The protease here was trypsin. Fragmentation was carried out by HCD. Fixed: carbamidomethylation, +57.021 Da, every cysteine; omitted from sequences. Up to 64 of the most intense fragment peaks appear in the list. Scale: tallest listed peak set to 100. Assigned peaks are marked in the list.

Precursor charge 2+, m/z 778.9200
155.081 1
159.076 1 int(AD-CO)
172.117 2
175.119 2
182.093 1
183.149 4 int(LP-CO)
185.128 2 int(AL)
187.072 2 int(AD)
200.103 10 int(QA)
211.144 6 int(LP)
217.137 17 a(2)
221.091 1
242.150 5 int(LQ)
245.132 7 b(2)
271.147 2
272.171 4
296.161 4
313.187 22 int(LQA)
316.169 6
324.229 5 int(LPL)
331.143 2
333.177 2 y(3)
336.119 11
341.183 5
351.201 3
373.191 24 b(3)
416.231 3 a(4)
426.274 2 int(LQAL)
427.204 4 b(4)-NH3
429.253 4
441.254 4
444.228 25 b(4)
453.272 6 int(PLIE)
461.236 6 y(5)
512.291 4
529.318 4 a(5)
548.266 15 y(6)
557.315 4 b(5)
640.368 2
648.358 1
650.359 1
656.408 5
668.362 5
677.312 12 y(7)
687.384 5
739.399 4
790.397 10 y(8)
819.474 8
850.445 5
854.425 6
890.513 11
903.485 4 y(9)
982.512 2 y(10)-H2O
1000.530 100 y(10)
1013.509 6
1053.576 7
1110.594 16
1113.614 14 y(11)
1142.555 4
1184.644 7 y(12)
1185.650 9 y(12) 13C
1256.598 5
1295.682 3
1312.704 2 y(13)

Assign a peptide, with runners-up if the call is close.
MLQALPLIESGAADK (99%)

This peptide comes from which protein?
Asparaginase (AZI85_13795, A0A150WUN3, Bdellovibrio bacteriovorus), residues 53 to 67; it is shared, with other genes numbering 1.

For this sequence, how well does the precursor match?
Theory gives m/z 778.9213; the error is then -1.6 ppm.